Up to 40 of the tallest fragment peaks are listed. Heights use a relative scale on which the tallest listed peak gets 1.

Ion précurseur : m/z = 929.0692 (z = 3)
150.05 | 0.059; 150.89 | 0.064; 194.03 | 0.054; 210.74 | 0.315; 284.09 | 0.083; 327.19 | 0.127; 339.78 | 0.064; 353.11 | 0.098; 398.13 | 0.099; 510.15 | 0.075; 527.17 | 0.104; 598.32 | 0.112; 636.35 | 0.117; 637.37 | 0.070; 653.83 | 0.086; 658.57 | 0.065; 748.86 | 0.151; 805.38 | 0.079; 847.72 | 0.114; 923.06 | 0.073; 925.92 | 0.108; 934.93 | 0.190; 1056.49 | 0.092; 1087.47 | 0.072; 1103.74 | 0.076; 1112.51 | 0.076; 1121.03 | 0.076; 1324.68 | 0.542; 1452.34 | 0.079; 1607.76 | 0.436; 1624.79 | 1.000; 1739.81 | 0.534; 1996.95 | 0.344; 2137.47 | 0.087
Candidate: EDGNEEDKEN(deam)QGDETQGQQPPQRR 75% / EDGNEEDKENQ(deam)GDETQGQQPPQRR 10%
Too few site-determining ions to place the modification firmly.
Measured neutral mass: 2784.186 Da
Labelled peaks, taking the likeliest candidate: 327.19 (y(5)²⁺), 598.32 (y(10)²⁺), 1324.68 (y(11)), 748.86 (y(13)²⁺), 1624.79 (y(14)), 1739.81 (y(15)), 934.93 (y(16)²⁺), 1996.95 (y(17)), 1056.49 (y(18)²⁺), 847.72 (y(22)³⁺), 636.35 (y(5)-NH3), 1607.76 (y(14)-NH3), 925.92 (y(16)-H2O²⁺), 1112.51 (y(19)-NH3²⁺), 284.09 (b(3)-H2O), 398.13 (b(4)-H2O), 527.17 (b(5)-H2O)

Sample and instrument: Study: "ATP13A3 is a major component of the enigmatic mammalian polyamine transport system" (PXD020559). Species sampled: Cricetulus griseus. Recorded for this sample: strain: CHO cells; material: cells; extract: membrane fraction. Protein cleavage by trypsin. The instrument in this experiment was Q Exactive HF. The software merged each recognised isotope cluster into one peak at charge 1.